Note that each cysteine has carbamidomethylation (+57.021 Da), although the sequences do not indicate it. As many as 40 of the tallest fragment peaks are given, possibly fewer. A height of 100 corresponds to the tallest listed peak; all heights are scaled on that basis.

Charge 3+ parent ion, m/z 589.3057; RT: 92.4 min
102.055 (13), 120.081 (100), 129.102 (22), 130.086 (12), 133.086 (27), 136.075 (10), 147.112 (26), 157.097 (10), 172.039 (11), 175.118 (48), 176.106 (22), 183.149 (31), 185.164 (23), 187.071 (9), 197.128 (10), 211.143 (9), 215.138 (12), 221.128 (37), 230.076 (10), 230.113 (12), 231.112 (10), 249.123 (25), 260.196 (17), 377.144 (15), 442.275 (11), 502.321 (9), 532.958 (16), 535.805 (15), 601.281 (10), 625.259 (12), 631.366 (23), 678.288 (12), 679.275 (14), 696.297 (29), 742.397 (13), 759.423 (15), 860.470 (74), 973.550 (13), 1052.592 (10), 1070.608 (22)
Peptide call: FTFDNAPITQEELIK
Confidence: secure, 99%
Not ruled out: none in contention
Modifications: none; Chemical formula: C81H124N18O26; Calculated mass: 1764.8934 Da; Precursor mass error: +1.0 ppm; Intensity explained: 76%; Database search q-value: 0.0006; Precursor neutral mass: 1764.895 Da
Fragment annotation:
  102.055 immonium E
  120.081 immonium F
  129.102 y1-H2O+
  130.086 y1-NH3+
  147.112 y1+
  183.149 PI-CO internal
  197.128 IT-H2O internal
  211.143 PI internal
  215.138 IT internal
  221.128 a2+
  230.076 DN internal
  230.113 TQ internal
  231.112 b2-H2O+
  249.123 b2+
  260.196 y2+
  377.144 FDN internal
  502.321 y4+
  535.805 y9++
  625.259 b5+
  631.366 y5+
  678.288 b6-H2O+
  679.275 b6-NH3+
  696.297 b6+
  742.397 y6-NH3+
  759.423 y6+
  860.470 y7+
  973.550 y8+
  1052.592 y9-H2O+
  1070.608 y9+

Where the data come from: The sample was prepared from Stylophora pistillata. Recorded for this sample: material: skeleton (cleaned skeletal powder); treatment: BS3 cross-linking; extract: EDTA-insoluble skeletal organic matrix. Proteins were proteolysed with trypsin. The instrument used was Q Exactive HF.